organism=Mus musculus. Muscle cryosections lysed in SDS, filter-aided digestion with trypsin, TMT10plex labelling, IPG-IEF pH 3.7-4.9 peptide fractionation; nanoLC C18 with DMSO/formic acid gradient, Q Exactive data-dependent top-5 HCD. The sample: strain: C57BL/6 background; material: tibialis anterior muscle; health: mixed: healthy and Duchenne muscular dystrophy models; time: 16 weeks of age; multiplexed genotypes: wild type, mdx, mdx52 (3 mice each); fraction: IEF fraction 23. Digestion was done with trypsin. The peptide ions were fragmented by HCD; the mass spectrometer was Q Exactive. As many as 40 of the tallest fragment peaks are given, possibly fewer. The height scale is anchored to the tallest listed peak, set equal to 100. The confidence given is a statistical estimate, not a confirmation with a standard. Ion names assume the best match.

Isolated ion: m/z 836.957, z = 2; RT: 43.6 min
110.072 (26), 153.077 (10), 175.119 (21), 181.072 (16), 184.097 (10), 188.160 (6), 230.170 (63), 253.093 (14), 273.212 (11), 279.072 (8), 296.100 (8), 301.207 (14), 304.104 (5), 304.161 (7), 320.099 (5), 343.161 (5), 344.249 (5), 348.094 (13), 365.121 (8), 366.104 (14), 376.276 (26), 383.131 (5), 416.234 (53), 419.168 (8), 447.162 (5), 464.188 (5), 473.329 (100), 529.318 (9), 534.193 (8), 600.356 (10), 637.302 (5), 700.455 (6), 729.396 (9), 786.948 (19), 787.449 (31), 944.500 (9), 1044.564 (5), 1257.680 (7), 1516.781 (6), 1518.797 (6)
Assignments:
175.119 → y(1)
1257.680 → y(10)
301.207 → b(1)
416.234 → b(2)
529.318 → b(3)
600.356 → b(4)
729.396 → b(5)
273.212 → a(1)
230.170 → cleaved tag
Candidate: [TMT6plex]-ADIAESQVNK[Succinyl]LR
Match confidence: 0.85
Elemental formula: C68[13C]4H122N19[15N]O25; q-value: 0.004; Precursor neutral mass: 1671.899 Da; Order not shown by the fragments: S6-L11